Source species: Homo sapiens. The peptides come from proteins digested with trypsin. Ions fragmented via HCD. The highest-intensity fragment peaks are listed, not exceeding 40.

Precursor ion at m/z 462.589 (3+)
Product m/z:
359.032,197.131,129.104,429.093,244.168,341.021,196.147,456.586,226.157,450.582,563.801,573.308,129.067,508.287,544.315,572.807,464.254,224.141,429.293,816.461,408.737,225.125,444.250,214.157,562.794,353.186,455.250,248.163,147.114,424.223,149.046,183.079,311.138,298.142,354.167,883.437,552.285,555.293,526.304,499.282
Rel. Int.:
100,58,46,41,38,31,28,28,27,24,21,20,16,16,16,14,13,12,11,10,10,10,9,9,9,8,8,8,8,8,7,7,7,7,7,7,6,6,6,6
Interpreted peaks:
m/z 147.114: y(1) +K
m/z 244.168: y(2) +P
m/z 544.315: y(5) +DGK
m/z 816.461: y(8) +GSK
m/z 408.737: y(8) 2+
m/z 508.287: y(10) 2+ +AQ
m/z 572.807: y(11) 2+ +E
m/z 129.104: y(1)-H2O
m/z 226.157: y(2)-H2O
m/z 526.304: y(5)-H2O
m/z 464.254: y(9)-NH3 2+
m/z 499.282: y(10)-H2O 2+
m/z 563.801: y(11)-H2O 2+
m/z 224.141: b(2)-H2O
m/z 225.125: b(2)-NH3
m/z 353.186: b(3)-H2O
m/z 354.167: b(3)-NH3
m/z 424.223: b(4)-H2O
m/z 552.285: b(5)-H2O
m/z 562.794: b(11)-H2O 2+
m/z 214.157: a(2)
m/z 456.586: parent-H2O 3+
Top candidate: QIEAQGSKDGKPK
Chance of being right: 0.99
Mods: none
Elemental formula: C58H100N18O21
Monoisotopic mass: 1384.7310 Da
Intensity explained: 45%
Cleavages seen: 6 of 12
Stretches of unproven order: Q1-I2, A4-Q5, G6-K8, D9-K11